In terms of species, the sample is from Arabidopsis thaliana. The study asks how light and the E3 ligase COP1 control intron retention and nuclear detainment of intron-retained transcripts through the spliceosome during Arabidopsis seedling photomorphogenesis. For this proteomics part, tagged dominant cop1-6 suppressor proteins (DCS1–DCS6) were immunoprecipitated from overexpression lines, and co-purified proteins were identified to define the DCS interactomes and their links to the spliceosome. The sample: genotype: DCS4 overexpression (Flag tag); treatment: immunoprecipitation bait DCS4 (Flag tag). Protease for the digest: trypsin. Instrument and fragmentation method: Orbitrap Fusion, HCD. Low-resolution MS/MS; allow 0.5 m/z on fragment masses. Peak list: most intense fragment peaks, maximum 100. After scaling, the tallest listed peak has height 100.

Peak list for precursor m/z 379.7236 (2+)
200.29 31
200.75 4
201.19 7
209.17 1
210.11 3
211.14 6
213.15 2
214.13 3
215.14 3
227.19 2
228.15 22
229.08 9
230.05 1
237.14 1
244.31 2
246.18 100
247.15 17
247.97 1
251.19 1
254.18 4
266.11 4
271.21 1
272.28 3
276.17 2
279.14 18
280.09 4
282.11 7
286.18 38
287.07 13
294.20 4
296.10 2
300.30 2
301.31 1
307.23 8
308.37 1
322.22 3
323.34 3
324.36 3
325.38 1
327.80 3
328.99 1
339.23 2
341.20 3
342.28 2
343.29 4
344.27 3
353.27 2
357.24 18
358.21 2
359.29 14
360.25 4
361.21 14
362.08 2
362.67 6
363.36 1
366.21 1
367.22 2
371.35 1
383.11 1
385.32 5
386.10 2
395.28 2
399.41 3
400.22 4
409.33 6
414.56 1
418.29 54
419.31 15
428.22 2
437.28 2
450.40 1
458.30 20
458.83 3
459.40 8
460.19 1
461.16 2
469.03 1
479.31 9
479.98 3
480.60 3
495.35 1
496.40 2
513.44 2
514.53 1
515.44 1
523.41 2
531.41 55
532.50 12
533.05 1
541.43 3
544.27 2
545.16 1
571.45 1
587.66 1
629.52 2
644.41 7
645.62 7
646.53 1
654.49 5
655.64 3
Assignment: QVLEAAK, probability 0.40; alternatively INLDGVK, probability 0.15
Observed mass: 757.433 Da
Marked peaks for the leading candidate:
* 418.29 = y(4)
* 531.41 = y(5)
* 228.15 = b(2)
* 341.20 = b(3)
* 541.43 = b(5)
* 400.22 = y(4)-18
* 211.14 = b(2)-17
* 323.34 = b(3)-18
* 200.29 = a(2) or y(2)-18
* 419.31 = y(4) iso1
* 532.50 = y(5) iso1